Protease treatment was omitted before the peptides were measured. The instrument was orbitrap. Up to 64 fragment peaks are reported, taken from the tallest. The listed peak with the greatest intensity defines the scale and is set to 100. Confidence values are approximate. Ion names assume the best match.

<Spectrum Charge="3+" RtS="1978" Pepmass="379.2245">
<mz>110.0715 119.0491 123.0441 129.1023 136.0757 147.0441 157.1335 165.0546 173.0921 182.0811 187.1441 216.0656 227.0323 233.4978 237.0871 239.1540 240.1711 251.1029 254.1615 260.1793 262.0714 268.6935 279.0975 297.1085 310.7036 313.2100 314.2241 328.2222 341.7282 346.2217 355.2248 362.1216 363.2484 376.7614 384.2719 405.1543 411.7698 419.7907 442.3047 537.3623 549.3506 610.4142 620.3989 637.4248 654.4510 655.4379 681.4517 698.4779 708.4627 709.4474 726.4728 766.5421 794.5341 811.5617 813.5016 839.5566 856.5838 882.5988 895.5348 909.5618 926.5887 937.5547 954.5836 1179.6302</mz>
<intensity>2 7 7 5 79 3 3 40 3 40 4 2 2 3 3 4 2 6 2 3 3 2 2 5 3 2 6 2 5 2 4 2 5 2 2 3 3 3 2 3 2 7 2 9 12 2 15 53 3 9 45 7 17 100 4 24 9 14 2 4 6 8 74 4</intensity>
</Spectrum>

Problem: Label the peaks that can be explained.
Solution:
811.56 a7
136.08 imm(Y)
954.58 b8
698.48 a6
726.47 b6
182.08 y1
839.56 b7
637.42 b5-H2O
709.45 b6-NH3
937.55 b8-NH3
926.59 a8
297.11 y2
355.22 b6-NH3²⁺
708.46 b6-H2O
173.09 TA internal
537.36 b4-NH3
411.77 b7-NH3²⁺
328.22 b5²⁺
268.69 b4-H2O²⁺
313.21 b2
279.10 y2-H2O
655.44 b5

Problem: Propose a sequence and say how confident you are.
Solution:
- RRKLTALDY (confidence 0.99)

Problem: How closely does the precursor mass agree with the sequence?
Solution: Theoretical m/z 379.2243; mass error +0.6 ppm.

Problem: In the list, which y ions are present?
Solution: y1 and y2.

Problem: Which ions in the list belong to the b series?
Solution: b2, b5, b6, b7 and b8.